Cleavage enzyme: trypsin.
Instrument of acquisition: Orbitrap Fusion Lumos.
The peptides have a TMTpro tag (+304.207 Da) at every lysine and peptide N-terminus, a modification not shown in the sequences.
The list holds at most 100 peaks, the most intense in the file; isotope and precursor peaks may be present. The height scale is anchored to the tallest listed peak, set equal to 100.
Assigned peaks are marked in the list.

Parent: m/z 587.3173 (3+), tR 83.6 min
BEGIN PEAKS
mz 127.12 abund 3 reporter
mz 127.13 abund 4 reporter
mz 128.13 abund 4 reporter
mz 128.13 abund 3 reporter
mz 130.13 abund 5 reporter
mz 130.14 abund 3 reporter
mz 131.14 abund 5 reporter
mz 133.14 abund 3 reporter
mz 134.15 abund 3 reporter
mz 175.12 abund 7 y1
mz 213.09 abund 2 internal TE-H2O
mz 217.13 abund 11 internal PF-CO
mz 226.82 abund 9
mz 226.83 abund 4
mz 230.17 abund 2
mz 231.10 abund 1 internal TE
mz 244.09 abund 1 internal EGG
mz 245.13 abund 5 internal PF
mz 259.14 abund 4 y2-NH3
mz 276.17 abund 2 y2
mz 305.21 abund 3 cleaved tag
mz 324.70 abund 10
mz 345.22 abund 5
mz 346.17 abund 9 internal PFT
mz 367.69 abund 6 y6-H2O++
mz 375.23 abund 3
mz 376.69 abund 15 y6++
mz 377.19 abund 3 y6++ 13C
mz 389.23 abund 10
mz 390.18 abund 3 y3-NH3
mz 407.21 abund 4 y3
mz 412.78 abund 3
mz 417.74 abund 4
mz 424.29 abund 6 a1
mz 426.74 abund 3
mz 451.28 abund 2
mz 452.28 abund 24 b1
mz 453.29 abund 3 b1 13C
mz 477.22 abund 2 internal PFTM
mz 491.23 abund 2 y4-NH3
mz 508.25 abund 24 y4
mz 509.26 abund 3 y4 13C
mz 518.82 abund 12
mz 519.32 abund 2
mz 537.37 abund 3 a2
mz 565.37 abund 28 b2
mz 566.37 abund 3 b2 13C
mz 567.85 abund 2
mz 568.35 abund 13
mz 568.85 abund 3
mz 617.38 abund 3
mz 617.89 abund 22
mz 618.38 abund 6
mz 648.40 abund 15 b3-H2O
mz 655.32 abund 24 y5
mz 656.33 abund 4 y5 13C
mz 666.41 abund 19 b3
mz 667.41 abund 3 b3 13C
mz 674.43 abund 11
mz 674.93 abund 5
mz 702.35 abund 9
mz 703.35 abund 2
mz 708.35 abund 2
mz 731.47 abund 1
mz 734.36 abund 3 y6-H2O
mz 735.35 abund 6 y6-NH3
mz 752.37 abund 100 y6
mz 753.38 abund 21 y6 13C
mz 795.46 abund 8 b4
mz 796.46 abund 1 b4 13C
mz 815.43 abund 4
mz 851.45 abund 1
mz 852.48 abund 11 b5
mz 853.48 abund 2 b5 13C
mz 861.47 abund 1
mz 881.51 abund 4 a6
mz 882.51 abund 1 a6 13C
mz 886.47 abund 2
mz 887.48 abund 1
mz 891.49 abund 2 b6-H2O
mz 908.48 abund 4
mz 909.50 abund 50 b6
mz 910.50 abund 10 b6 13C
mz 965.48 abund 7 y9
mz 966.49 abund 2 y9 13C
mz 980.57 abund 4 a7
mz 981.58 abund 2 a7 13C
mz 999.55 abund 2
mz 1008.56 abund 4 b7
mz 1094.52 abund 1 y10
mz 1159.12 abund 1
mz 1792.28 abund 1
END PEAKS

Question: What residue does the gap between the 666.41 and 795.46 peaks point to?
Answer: The distance between the peaks is 129.05, which fits the residue mass of glutamate (E), 129.04.

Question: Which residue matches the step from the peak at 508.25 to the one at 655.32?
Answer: Taking the difference yields 147.07, in agreement with phenylalanine (F), residue mass 147.07.

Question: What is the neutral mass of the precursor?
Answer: A neutral mass of 1758.930 Da follows from (m/z − 1.00728) × 3.

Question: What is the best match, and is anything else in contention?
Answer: FLTEGGVPFTMTR
Confidence: confident
Not ruled out: n/a

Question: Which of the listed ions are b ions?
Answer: b1, b2, b3, b4, b5, b6 and b7.